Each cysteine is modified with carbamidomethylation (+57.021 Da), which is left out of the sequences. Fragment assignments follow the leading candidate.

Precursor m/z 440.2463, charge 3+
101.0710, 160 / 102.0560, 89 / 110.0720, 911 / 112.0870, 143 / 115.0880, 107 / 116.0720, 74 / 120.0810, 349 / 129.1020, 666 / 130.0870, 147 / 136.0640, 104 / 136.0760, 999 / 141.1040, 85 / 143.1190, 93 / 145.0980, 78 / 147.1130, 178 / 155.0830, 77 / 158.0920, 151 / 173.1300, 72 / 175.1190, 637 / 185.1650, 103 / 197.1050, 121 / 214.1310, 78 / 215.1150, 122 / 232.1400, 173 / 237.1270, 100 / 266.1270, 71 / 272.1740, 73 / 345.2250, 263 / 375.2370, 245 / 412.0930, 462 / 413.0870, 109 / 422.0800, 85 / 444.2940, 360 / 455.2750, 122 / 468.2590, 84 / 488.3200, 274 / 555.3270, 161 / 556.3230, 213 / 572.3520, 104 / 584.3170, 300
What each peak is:
mz,ion
175.12,y1 +R
232.14,y2 +G
345.23,y3 +I
444.29,y4 +V
572.35,y5 +Q
214.13,b2 +GR
455.28,b4 +LQ
584.32,b5 +E
158.09,y1-NH3
215.12,y2-NH3
555.33,y5-NH3
197.11,b2-NH3
556.32,a5
101.07,immonium Q
102.06,immonium E
112.09,immonium R-NH3
136.08,immonium Y
Sequence: GRLQEYQVIGR, probability 99%
PTMs: none | Formula: C57H95N19O17 | Theoretical neutral mass: 1317.7153 Da | Precursor mass error: +1.3 ppm | Cleavages seen: 8 of 10 | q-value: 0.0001 | From protein: 60S ribosomal protein L20 (NCU08389, V5IQT8) | Protein positions: 2-12 | Protein's organism: Neurospora crassa | Measured neutral mass: 1317.717 Da | Order not shown by the fragments: G1-R2, L3-Q4

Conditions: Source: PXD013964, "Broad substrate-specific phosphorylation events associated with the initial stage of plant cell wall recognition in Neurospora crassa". Taxon: Neurospora crassa. Proteins were proteolysed with trypsin. Tandem mass spectra were obtained on Q Exactive.